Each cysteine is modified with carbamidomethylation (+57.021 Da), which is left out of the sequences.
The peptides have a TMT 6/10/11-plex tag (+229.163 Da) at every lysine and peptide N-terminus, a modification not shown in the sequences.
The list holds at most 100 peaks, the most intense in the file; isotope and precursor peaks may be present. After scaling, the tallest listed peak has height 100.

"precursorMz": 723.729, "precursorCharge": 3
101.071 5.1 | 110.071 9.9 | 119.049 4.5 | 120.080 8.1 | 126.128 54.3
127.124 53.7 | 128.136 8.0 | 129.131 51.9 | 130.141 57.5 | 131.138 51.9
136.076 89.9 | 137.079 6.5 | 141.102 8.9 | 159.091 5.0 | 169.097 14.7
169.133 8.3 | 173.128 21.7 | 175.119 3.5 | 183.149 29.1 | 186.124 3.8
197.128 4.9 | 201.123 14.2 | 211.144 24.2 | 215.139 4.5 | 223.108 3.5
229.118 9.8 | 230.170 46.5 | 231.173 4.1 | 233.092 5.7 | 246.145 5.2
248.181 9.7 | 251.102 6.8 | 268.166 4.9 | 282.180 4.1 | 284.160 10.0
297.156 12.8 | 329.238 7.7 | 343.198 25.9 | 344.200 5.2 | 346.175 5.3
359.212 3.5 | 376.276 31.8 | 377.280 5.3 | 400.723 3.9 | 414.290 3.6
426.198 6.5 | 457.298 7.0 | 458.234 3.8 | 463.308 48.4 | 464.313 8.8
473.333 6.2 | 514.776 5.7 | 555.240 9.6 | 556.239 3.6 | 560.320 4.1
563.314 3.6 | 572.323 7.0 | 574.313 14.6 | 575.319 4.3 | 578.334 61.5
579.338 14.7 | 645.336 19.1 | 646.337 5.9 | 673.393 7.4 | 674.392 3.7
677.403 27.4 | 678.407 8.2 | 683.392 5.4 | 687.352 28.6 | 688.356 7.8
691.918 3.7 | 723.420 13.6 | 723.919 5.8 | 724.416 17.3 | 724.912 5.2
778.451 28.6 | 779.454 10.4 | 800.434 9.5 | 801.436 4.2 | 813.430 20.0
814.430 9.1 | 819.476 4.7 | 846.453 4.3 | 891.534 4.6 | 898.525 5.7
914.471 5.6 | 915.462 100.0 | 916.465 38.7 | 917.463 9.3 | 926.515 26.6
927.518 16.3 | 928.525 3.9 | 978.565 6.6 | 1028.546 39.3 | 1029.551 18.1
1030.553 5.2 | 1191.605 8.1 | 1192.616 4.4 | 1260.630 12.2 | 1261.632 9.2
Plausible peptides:
* VQN[Deamidated]DIDIYSLTVDSK (prob. 0.99)
Intensity explained: 70% | Backbone bonds with an ion: 14 of 14 | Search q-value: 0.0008 | Protein match: Inter-alpha-trypsin inhibitor heavy chain H4 (ITIH4, Q3T052) | Neutral mass: 2168.165 Da
Matched peaks: b6 915.462, imm Y 136.076, y3 578.334, reporter ion 130.141, reporter ion 126.128, reporter ion 127.124, reporter ion 129.131, reporter ion 131.138, y2 463.308, tag ion 230.170, b7 1028.546, b6 isotope 916.465, y1 376.276, y5 778.451, b4 687.352, y4 677.403, int. SL-CO 173.128, b7 isotope 1029.551, y3 isotope 579.338, int. SL 201.123, b9-H2O 1260.630, y5 isotope 779.454, int. DI 229.118, b5 800.434, b6 2nd isotope 917.463, b9-H2O isotope 1261.632, y2 isotope 464.313, y4 isotope 678.407, b8 1191.605, reporter ion 128.136, b4 isotope 688.356, b1 329.238, b2 457.298, b3 572.323, int. YS 251.102, y7 978.565, imm Y isotope 137.079, int. YS-H2O 233.092, y1 isotope 377.280, b7 2nd isotope 1030.553, imm Q 101.071, int. LT-H2O 197.128, y6 891.534, int. LT 215.139, b8 isotope 1192.616, b5 isotope 801.436, tag ion isotope 231.173, y3-H2O 560.320, int. YS-CO 223.108

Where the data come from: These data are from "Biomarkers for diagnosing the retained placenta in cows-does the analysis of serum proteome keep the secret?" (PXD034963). Species: Bos taurus. Sample conditions: material: serum; time: 12-24 h after calving; mixed groups: retained placenta and physiologic puerperium samples plus pooled internal standard. Proteolytic enzyme: trypsin. Instrument used: Q Exactive.